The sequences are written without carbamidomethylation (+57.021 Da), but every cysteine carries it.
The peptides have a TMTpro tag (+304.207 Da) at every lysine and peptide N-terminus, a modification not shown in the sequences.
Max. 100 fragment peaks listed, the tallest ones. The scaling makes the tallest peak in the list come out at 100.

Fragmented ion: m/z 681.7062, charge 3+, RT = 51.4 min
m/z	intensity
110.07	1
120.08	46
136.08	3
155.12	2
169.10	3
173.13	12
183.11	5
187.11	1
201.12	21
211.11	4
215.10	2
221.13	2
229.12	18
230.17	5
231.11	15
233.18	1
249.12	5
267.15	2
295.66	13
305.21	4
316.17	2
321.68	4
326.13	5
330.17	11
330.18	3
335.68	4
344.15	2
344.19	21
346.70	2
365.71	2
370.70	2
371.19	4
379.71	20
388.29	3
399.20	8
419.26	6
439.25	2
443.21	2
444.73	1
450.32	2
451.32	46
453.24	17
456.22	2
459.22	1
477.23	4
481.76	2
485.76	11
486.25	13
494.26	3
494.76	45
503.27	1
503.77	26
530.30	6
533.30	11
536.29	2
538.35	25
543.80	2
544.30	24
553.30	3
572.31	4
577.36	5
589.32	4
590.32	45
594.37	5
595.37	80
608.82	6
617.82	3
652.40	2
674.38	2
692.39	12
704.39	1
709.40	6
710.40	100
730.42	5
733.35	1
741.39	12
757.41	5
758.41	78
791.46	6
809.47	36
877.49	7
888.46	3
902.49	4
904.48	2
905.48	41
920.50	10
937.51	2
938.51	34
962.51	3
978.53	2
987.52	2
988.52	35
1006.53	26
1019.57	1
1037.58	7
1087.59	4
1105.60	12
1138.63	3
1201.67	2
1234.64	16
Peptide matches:
1. NNGPAFTVEVDGSK, confident
Formula: C77[13C]14H145N19[15N]4O29
Precursor error: +1.9 ppm
Explained intensity: 73%
Backbone bonds with an ion: 12 of 13
Source protein: Propionyl-CoA carboxylase alpha chain, mitochondrial (Pcca, Q91ZA3)
Position in protein: 572-585
Neutral mass: 2042.097 Da
Stretches of unproven order: P4-A5
Matched peaks: y4 (710.40), y3 (595.37), b5 (758.41), Imm-F (120.08), y1 (451.32), b3 (590.32), b6 (905.48), y5 (809.47), b7-H2O (988.52), y6 (938.51), b7 (1006.53), y2 (538.35), int(TV) (201.12), int(VE) (229.12), b9 (1234.64), int(FT-H2O) (231.11), int(TV-CO) (173.13), b8 (1105.60), y4-H2O (692.39), b5-NH3 (741.39), b2 (533.30), int(TVE) (330.17), y6-H2O (920.50), y7 (1037.58), a6 (877.49), y5-H2O (791.46), b1 (419.26), int(EVD-H2O) (326.13), int(TV-H2O) (183.11), a5 (730.42), y3-H2O (577.36), int(FT) (249.12), b8-H2O (1087.59), int(FTVE) (477.23), b3-H2O (572.31), intact tag (305.21), int(VE-H2O) (211.11), y8 (1138.63), int(PA) (169.10), b6-NH3 (888.46), int(FT-CO) (221.13), y4-H2O^2+ (346.70), int(EVD) (344.15), int(VD) (215.10), int(VEVD) (443.21), int(PAF) (316.17), a7 (978.53), y7-H2O (1019.57), int(VD-CO) (187.11)

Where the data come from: Sample species: Mus musculus. Conditions of this sample: extract: streptavidin-enriched biotinylated proteins. Proteolysis: trypsin. Fragmentation method: HCD.